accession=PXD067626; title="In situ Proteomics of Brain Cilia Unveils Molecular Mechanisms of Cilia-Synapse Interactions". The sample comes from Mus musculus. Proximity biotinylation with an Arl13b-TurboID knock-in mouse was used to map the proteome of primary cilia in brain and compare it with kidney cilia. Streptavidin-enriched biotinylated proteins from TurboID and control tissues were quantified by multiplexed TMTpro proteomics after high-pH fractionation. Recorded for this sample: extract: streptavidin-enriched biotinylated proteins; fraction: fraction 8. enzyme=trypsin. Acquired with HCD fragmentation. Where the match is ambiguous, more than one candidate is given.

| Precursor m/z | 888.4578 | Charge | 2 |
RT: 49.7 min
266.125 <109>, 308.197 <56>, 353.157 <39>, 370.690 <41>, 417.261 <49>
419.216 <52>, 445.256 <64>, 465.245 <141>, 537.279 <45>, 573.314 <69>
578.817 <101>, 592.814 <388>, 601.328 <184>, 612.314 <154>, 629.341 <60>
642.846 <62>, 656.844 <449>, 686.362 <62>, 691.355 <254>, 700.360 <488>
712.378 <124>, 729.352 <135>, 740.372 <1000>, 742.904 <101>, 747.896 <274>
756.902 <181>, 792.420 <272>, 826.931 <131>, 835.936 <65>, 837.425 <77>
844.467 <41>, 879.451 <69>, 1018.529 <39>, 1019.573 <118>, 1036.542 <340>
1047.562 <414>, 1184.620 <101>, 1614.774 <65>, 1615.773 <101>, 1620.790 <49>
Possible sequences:
  (+304.21)-C(+57.02)FQPPIHQSLASS [very strong, 99%]
Modifications: a TMTpro tag on the N-terminus and carbamidomethylation on C1
Mass error: +0.8 ppm
Share of listed intensity explained: 85%
Source protein: Cytoplasmic FMR1-interacting protein 1 (Cyfip1, Q7TMB8)
Protein positions: 1241-1253
Species: Mus musculus
Precursor neutral mass: 1774.901 Da
Identified fragments: 266.125 int(HQ); 308.197 int(PPI); 353.157 int(HQS); 445.256 int(PPIH); 465.245 b1; 573.314 int(PPIHQ); 592.814 b7++; 612.314 b2; 656.844 b8++; 691.355 b9-H2O++; 700.360 b9++; 712.378 a3; 729.352 y7; 740.372 b3; 747.896 b10-H2O++; 756.902 b10++; 792.420 b11++; 826.931 b12-H2O++; 835.936 b12++; 837.425 b4; 879.451 parent-H2O++; 1018.529 y10-H2O; 1019.573 a6; 1036.542 y10; 1047.562 b6; 1184.620 b7